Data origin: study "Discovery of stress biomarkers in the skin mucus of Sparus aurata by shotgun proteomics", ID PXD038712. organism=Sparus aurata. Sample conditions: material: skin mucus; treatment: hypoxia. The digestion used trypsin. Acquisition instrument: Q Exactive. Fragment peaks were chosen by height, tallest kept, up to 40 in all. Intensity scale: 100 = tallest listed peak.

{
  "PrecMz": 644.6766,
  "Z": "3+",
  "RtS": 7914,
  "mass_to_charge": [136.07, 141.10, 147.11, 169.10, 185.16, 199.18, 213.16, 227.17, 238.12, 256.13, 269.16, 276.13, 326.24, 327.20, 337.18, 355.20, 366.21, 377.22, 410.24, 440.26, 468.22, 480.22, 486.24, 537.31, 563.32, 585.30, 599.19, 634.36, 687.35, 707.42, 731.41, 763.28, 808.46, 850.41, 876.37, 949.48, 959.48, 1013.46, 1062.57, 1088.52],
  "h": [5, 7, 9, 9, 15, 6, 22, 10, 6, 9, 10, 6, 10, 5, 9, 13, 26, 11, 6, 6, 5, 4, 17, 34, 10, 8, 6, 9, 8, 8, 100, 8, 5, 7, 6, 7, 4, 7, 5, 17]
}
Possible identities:
1) VLIFQEDNEIPASVMVK (near certain, 99%)
Elemental formula: C87H142N20O27S
Calculated monoisotopic mass: 1931.0074 Da
Explained intensity: 68%
Bonds covered: 9 of 16
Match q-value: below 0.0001
Protein: Caveolae associated protein 2a (CAVIN2, A0A671W2Q9)
Protein positions: 182-198
Observed mass: 1931.008 Da
Order taken from the database: V1-L2, F4-N8, S13-V14, M15-V16
Ion assignments: 147.11 = y1 +K, 377.22 = y3 +MV, 563.32 = y5 +SV, 634.36 = y6 +A, 731.41 = y7 +P, 366.21 = y7(2+), 213.16 = b2 +VL, 326.24 = b3 +I, 959.48 = b8, 1088.52 = b9 +E, 185.16 = a2, 141.10 = internal PA-CO, 169.10 = internal PA, 199.18 = internal LI-CO, 227.17 = internal LI, 238.12 = internal PAS-H2O, 256.13 = internal PAS, 276.13 = internal FQ, 355.20 = internal PASV, 486.24 = internal PASVM, 585.30 = internal PASVMV
Likely co-fragmented peptide: DNHLLGTFDLTGIPPAPR (3+), giving 440.26 = y4, 480.22 = b4, 537.31 = y5, 707.42 = y7, 808.46 = y8, 1013.46 = b9